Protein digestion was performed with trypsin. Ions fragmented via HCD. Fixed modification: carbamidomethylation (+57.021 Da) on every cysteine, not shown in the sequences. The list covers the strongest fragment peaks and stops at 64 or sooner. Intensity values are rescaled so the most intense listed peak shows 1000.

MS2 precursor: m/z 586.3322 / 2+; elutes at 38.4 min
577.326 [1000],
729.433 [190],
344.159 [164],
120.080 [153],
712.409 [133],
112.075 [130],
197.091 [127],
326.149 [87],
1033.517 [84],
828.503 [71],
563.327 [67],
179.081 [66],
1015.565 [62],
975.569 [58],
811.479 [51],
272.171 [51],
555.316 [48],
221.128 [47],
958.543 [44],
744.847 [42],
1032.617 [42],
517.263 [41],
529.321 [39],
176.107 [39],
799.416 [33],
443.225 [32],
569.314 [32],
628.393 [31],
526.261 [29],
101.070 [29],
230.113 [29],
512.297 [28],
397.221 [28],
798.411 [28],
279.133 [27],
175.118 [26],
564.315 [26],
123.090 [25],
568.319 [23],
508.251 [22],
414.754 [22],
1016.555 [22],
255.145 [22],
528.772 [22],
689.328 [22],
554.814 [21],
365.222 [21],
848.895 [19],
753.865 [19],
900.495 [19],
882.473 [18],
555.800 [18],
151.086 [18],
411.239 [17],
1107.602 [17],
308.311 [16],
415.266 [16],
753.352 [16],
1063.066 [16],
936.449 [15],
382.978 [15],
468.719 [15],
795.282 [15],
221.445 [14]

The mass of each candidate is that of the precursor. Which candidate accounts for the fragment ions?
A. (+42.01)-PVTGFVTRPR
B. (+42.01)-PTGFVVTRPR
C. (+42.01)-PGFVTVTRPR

The answer is C.

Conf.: confident, 99%
Fragment ions:
112.075,a1
120.080,F immonium
175.118,y1
179.081,b2-H2O
197.091,b2
255.145,y2-NH3
272.171,y2
326.149,b3-H2O
344.159,b3
365.222,y6++
411.239,y3-NH3
414.754,y7++
443.225,b4
512.297,y4-NH3
526.261,b5-H2O
529.321,y4
577.326,prec-H2O++
628.393,y5
712.409,y6-NH3
729.433,y6
811.479,y7-NH3
828.503,y7
882.473,b8-H2O
900.495,b8
958.543,y8-NH3
975.569,y8
1015.565,y9-NH3